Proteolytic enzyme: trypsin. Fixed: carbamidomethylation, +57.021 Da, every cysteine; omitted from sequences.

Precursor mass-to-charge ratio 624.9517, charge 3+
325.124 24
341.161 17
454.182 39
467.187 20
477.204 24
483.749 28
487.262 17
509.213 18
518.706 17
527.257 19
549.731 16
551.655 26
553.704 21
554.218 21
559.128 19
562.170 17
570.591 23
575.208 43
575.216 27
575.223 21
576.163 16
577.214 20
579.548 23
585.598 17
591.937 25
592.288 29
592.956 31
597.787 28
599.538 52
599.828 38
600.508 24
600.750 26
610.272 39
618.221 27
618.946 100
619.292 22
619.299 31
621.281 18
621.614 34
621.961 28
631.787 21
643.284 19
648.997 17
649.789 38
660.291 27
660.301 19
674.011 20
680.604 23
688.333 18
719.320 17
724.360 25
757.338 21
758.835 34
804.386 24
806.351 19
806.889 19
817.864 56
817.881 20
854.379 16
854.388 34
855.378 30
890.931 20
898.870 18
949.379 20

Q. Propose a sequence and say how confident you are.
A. THTDVGLLEY(ph)QHHSR 0.99

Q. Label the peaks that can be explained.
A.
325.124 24 n/a
341.161 17 n/a
454.182 39 y6 2+
467.187 20 n/a
477.204 24 n/a
483.749 28 b9 2+
487.262 17 n/a
509.213 18 n/a
518.706 17 y7 2+
527.257 19 n/a
549.731 16 n/a
551.655 26 n/a
553.704 21 n/a
554.218 21 n/a
559.128 19 n/a
562.170 17 n/a
570.591 23 n/a
575.208 43 n/a
575.216 27 n/a
575.223 21 n/a
576.163 16 n/a
577.214 20 n/a
579.548 23 n/a
585.598 17 n/a
591.937 25 n/a
592.288 29 p-H3PO4 3+
592.956 31 n/a
597.787 28 n/a
599.538 52 n/a
599.828 38 n/a
600.508 24 n/a
600.750 26 n/a
610.272 39 n/a
618.221 27 n/a
618.946 100 p-H2O 3+
619.292 22 n/a
619.299 31 n/a
621.281 18 n/a
621.614 34 n/a
621.961 28 n/a
631.787 21 y9 2+
643.284 19 n/a
648.997 17 n/a
649.789 38 n/a
660.291 27 b11-H2O 2+
660.301 19 y10 2+
674.011 20 n/a
680.604 23 n/a
688.333 18 n/a
719.320 17 n/a
724.360 25 b7
757.338 21 n/a
758.835 34 y12-NH3 2+
804.386 24 n/a
806.351 19 b13 2+
806.889 19 n/a
817.864 56 y13 2+
817.881 20 n/a
854.379 16 n/a
854.388 34 n/a
855.378 30 n/a
890.931 20 n/a
898.870 18 n/a
949.379 20 n/a

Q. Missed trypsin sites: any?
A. None.

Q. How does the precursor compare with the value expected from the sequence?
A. Theory gives m/z 624.9511; the error is then +0.9 ppm.